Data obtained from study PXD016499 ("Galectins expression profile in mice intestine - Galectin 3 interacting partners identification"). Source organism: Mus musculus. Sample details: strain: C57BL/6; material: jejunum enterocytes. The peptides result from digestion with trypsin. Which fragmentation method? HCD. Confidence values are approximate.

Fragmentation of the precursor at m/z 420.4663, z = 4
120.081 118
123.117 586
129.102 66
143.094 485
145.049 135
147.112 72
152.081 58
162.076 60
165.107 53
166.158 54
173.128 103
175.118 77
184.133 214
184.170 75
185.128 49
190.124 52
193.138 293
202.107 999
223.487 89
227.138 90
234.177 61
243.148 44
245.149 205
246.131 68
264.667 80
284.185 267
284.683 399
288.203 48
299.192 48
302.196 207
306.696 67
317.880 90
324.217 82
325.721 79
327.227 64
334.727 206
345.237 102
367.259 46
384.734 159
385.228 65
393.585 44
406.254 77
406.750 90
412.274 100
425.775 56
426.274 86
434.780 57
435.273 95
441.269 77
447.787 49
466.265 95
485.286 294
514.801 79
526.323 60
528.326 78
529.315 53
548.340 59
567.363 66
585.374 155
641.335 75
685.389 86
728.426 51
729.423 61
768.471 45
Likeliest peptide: unassigned
Observed mass: 1677.836 Da